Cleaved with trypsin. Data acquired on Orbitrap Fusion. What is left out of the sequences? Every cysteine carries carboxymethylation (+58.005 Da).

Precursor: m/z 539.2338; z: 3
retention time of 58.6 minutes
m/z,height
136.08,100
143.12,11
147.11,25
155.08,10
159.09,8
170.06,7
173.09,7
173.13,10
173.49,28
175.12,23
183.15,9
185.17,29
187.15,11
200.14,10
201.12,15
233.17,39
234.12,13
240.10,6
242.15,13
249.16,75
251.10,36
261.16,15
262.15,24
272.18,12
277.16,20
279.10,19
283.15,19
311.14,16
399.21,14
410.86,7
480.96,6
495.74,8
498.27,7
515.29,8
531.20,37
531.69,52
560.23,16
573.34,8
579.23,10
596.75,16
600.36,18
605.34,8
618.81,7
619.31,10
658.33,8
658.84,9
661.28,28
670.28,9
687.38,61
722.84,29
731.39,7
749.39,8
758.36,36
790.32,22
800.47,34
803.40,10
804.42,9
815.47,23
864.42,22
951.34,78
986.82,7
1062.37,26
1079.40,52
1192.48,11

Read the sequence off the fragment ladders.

The 3+ precursor at m/z 539.2338 corresponds to a neutral mass of 1614.680 Da.

Stepping through the y ions from the C-terminus, beginning from water plus a proton (19.018):
y1 175.12: +156.10 = R
y2 262.15: +87.03 = S
y3 399.21: +137.06 = H
y4 560.23: +161.02 = C(+58.01)
y5 661.28: +101.05 = T
y6 790.32: +129.04 = E
y7 951.34: +161.02 = C(+58.01)
y8 1079.40: +128.06 = Q
y9 1192.48: +113.08 = L/I
Subtract the last y ion from the whole peptide (MH+): 423.21 = an open gap

These singly charged ions give only part of the sequence: {423.21}LQCETCHSR. Leu and Ile weigh the same, so both are written L.

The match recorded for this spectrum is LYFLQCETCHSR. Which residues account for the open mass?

Gap 423.21 -> LYF (423.216)
Calculated mass 1614.681 Da; observed 1614.680 Da.

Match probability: 99%
Ion assignments: 136.08 (imm Y), 175.12 (y(1)), 233.17 (int. FL-CO), 242.15 (int. LQ), 249.16 (a(2)), 261.16 (int. FL), 262.15 (y(2)), 277.16 (b(2)), 283.15 (int. YF-CO), 311.14 (int. YF), 399.21 (y(3)), 531.20 (y(8)-H2O++), 531.69 (y(8)-NH3++), 560.23 (y(4)), 596.75 (y(9)++), 661.28 (y(5)), 670.28 (y(10)++), 790.32 (y(6)), 951.34 (y(7)), 1062.37 (y(8)-NH3), 1079.40 (y(8)), 1192.48 (y(9))